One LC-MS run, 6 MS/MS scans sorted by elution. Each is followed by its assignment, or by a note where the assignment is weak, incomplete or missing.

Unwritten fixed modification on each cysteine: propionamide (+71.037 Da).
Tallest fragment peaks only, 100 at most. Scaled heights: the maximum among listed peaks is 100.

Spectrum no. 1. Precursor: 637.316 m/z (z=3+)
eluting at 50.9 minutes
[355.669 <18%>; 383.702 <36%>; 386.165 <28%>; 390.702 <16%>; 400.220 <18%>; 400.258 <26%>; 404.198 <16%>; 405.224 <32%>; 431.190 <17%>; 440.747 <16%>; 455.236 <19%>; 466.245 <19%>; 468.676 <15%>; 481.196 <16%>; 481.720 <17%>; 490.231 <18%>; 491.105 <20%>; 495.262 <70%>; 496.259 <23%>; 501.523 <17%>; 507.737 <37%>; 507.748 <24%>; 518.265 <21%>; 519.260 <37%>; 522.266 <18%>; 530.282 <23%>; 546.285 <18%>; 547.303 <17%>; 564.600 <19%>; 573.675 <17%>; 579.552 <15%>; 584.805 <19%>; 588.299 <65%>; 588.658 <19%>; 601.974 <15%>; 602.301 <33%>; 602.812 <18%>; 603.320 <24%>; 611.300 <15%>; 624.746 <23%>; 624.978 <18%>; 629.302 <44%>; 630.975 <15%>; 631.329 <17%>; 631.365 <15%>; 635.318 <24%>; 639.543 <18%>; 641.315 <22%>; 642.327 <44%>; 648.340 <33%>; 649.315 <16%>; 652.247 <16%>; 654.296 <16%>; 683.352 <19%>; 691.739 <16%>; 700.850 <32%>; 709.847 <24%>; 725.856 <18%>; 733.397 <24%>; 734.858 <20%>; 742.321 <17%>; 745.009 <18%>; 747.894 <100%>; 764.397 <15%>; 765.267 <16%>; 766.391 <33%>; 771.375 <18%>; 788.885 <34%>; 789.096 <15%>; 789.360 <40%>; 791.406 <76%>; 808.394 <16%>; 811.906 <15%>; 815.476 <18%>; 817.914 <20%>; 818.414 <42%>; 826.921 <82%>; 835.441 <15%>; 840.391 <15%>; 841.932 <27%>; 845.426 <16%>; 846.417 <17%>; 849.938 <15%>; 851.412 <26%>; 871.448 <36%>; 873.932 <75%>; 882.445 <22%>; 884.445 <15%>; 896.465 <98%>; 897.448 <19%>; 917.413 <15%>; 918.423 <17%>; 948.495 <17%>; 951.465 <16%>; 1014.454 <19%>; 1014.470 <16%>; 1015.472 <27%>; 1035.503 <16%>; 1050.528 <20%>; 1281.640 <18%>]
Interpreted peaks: y5 = 495.262; y6 = 642.327; y7 = 789.360; y8 = 917.413; y9 = 1014.470; y9++ = 507.737; y12 = 1281.640; y12++ = 641.315; y13++ = 709.847; y15++ = 788.885; y16++ = 845.426; y17++ = 873.932; b6 = 629.302; b9 = 896.465; y17-CH4SO++ = 841.932; b6-H2O = 611.300; int(AHPV) = 405.224; y8 isotope = 918.423
Best hit: YGLSAHPVAPQM(ox)FGYAGK (99%)
Mods: oxidation on M12
Calculated monoisotopic mass: 1908.9193 Da
Explained intensity: 25%
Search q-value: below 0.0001
Taxon: Homo sapiens

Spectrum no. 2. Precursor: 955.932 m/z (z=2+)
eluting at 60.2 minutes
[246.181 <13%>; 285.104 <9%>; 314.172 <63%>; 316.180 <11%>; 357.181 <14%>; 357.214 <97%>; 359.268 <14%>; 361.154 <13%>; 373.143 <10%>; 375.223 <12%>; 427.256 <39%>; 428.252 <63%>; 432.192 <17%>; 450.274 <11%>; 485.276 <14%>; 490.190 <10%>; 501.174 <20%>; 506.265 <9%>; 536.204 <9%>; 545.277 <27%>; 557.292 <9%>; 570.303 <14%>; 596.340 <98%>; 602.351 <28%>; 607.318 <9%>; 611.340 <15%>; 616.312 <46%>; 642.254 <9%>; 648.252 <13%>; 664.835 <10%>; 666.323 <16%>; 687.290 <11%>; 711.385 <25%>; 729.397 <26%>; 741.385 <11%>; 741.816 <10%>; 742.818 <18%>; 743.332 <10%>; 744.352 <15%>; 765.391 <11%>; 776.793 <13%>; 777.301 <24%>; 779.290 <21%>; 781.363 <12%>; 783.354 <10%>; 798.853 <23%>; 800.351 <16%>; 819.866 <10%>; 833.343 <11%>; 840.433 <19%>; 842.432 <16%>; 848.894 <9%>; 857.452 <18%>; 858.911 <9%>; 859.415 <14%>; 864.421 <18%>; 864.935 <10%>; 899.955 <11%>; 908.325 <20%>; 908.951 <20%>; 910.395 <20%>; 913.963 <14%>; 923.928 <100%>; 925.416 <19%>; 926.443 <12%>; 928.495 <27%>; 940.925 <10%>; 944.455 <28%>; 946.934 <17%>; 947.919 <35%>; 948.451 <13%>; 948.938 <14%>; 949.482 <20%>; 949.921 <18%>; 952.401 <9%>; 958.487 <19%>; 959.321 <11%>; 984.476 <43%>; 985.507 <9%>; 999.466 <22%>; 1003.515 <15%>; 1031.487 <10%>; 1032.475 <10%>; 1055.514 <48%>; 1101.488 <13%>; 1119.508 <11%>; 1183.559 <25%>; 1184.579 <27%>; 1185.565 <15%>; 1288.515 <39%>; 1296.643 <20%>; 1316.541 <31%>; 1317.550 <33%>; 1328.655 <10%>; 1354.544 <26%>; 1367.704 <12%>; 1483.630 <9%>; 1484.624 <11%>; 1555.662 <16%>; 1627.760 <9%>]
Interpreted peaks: y2 = 246.181; y3 = 359.268; y5 = 602.351; y8 = 1003.515; b2 = 285.104; b4 = 501.174; b5 = 648.252; b6 = 779.290; b7 = 908.325; b12++ = 776.793; b13++ = 833.343; y8-H2O = 985.507; prec-CH4SO++ = 923.928; prec-H2O++ = 946.934
Best hit: HM(ox)SEFMECNLNELVK (90%)
Mods: oxidation on M2
Calculated monoisotopic mass: 1909.8372 Da
Explained intensity: 15%
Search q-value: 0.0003
Taxon: Homo sapiens
Probably mixed in: MTQALALQAGSLEDGGPPR, charge 2, m/z 956.49; its peaks: b3 = 361.154; b4 = 432.192; b5 = 545.277; b6 = 616.312; b7 = 729.397; b8 = 857.452; b9 = 928.495; y10 = 984.476; y11 = 1055.514

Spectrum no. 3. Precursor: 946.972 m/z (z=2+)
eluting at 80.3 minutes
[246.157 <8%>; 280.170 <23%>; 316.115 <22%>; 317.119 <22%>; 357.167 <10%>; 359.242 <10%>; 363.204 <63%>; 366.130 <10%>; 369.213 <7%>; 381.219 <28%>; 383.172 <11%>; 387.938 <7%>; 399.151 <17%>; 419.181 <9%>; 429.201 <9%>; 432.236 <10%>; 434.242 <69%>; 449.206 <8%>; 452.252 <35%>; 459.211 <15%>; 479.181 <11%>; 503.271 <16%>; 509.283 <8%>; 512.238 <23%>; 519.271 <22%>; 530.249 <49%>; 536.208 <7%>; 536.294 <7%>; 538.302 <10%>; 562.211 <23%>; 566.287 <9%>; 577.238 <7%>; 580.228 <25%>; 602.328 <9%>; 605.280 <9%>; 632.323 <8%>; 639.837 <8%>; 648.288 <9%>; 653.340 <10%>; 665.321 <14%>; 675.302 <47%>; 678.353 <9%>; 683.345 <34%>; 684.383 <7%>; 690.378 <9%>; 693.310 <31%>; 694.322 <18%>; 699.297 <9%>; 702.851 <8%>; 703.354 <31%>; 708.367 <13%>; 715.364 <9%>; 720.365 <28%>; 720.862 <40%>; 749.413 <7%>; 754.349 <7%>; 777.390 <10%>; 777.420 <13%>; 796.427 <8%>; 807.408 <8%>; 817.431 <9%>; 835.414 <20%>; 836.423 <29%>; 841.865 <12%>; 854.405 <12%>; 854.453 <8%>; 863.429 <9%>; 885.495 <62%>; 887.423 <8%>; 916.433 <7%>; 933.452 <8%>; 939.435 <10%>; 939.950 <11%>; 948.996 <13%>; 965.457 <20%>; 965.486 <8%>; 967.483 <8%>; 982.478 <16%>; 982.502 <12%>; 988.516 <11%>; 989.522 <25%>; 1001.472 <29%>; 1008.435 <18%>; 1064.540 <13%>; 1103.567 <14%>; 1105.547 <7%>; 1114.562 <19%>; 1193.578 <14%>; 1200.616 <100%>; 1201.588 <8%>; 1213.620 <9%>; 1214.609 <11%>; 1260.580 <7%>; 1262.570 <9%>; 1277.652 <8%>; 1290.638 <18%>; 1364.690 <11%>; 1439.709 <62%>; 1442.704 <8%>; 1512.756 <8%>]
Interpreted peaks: y4 = 519.271; y8 = 885.495; y10 = 1103.567; y11 = 1200.616; b4 = 459.211; b5 = 530.249; b6 = 693.310; b9 = 1008.435; y8-H2O++ = 434.242; y16-H2O++ = 887.423; b5-H2O = 512.238; b6-H2O = 675.302; int(DEA) = 316.115; int(IDEA) = 429.201; int(DEAY) = 479.181
Best hit: TIDEAYPSMPVGITGWR (90%)
Mods: none
Calculated monoisotopic mass: 1891.9138 Da
Explained intensity: 29%
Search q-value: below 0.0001
Taxon: Homo sapiens
Probably mixed in: AVCM(ox)LSNTTAIAEAWAR, charge 2, m/z 947.97; its peaks: y2 = 246.157; y3 = 432.236; y4 = 503.271; b5 = 605.280; y6 = 703.354; y9 = 988.516; y12 = 1290.638

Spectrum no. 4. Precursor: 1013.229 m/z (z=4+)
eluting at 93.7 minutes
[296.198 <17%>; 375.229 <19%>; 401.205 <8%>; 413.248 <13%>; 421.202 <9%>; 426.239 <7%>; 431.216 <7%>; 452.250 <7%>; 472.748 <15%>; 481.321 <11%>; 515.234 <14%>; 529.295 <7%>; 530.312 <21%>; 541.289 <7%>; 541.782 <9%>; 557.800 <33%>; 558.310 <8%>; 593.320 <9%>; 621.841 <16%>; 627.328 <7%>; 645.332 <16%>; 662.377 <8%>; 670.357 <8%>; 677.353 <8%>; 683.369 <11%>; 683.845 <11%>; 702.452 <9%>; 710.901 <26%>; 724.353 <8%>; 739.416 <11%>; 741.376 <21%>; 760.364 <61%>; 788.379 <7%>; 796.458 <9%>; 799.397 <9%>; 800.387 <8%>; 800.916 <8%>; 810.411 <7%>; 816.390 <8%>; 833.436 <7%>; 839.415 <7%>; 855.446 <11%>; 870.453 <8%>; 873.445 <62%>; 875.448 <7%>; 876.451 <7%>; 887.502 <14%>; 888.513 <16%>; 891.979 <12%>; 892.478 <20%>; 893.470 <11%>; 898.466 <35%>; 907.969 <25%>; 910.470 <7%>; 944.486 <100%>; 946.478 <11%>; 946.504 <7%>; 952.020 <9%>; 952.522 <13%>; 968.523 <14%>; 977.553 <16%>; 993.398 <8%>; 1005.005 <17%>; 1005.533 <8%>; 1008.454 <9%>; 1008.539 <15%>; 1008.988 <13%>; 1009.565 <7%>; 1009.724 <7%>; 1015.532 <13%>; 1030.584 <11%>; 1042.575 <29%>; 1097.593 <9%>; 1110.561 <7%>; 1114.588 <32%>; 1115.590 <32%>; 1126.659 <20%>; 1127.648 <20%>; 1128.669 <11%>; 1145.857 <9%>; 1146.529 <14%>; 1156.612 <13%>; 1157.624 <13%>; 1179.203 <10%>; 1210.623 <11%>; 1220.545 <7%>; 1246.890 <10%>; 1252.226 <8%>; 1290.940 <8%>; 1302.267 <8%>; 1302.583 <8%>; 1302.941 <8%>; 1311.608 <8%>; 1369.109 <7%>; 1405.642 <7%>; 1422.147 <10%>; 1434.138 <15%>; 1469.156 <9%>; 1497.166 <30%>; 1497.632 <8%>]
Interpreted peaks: b9 = 741.376
Best hit: AGAGPSSRGRPGGPWGESPSSGPSSPESSEDEGPGRSSSPLR (10%) / M(ox)LDEGVIVALGSDFNPNAYCFSMPMVM(ox)HLACVNMR (10%) / M(ox)LDEGVIVALGSDFNPNAYCFSMPM(ox)VMHLACVNMR (5%) / M(ox)LDEGVIVALGSDFNPNAYCFSM(ox)PMVMHLACVNMR (5%)

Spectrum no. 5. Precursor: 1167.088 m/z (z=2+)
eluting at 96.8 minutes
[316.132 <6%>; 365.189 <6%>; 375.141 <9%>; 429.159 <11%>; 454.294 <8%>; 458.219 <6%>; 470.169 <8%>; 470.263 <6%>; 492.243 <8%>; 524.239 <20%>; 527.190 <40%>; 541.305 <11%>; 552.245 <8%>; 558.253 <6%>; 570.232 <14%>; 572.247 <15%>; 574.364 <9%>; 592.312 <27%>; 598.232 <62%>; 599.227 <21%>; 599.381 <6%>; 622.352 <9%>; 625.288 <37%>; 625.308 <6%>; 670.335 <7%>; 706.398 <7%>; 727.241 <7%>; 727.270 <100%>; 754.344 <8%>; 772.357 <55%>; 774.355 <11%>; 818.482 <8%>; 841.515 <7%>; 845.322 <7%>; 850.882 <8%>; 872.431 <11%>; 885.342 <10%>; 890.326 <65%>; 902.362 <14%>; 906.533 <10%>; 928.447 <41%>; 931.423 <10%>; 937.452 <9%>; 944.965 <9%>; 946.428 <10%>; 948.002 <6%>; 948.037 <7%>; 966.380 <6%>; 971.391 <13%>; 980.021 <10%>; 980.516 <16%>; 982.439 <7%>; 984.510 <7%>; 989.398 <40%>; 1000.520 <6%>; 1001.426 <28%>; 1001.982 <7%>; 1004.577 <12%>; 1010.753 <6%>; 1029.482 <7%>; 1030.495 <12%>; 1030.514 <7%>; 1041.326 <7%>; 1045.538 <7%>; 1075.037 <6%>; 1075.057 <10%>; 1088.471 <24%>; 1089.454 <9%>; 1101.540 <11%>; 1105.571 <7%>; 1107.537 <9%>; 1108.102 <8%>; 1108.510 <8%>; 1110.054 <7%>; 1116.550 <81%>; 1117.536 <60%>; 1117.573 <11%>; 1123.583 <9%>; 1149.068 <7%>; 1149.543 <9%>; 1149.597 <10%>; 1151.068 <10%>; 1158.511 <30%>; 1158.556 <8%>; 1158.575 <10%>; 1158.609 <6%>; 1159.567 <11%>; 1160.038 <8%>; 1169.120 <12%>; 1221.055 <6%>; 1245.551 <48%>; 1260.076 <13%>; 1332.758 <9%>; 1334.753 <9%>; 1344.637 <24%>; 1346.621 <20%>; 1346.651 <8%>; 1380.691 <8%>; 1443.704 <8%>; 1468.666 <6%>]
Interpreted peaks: y3 = 365.189; y5 = 592.312; y7 = 818.482; y9 = 1004.577; y12 = 1332.758; y18++ = 980.021; y19++ = 1045.538; b8 = 902.362; b9 = 1001.426; b10 = 1088.471; y8-CH4SO = 841.515; b8-NH3 = 885.342; prec-NH3++ = 1158.575; y18++ isotope = 980.516
Best hit: QDMPSEDVVSLQVSLINLAM(ox)K (90%)
Mods: oxidation on M20
Calculated monoisotopic mass: 2332.1654 Da
Explained intensity: 12%
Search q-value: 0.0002
Taxon: Homo sapiens

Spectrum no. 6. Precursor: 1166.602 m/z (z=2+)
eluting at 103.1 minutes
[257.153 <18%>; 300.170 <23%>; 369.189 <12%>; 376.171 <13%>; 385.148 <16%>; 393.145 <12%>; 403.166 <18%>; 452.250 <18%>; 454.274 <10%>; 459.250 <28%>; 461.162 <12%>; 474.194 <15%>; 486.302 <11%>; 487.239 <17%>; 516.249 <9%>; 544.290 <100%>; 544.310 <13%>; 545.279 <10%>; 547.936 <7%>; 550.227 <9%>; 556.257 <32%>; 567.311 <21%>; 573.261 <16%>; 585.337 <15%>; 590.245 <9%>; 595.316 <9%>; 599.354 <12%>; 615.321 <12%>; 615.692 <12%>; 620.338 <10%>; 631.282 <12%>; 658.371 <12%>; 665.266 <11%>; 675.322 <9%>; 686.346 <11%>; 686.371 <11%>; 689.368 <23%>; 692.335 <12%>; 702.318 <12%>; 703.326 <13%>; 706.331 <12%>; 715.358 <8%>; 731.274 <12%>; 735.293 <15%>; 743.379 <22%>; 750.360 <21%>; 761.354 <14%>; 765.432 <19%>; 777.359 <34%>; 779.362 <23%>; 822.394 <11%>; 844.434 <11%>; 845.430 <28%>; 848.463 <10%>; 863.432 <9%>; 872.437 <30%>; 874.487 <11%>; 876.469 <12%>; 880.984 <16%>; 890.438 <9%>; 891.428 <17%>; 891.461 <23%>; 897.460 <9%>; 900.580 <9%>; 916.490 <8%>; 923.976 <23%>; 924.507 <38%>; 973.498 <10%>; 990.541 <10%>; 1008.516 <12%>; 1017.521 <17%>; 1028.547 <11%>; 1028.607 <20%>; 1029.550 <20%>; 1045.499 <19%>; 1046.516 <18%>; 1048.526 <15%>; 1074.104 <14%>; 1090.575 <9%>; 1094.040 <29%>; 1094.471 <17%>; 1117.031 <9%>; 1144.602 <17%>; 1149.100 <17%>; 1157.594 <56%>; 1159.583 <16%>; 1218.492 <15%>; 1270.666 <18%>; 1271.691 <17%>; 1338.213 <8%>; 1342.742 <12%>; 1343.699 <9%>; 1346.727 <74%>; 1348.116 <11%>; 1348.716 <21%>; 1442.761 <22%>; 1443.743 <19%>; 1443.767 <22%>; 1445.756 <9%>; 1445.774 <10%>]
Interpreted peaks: y4 = 544.290; y5 = 615.321; y6 = 686.371; y7 = 743.379; y8 = 844.434; y10 = 1028.547; y11 = 1157.594; y12 = 1270.666; y14 = 1442.761; y18++ = 923.976; b5 = 573.261; b7 = 777.359; b8 = 890.438; y9-H2O = 897.460; y19-NH3++ = 1008.516; b6-H2O = 702.318; b8-H2O = 872.437; y14 isotope = 1443.767
Best hit: ADIWSFGITAIELATGAAPYHK (99%)
Mods: none
Calculated monoisotopic mass: 2331.1899 Da
Explained intensity: 25%
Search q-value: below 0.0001
Taxon: Homo sapiens

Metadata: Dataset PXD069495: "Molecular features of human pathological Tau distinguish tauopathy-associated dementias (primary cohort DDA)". The sample under study is from Homo sapiens. Digestion was done with trypsin. Tandem mass spectra were obtained on timsTOF Pro.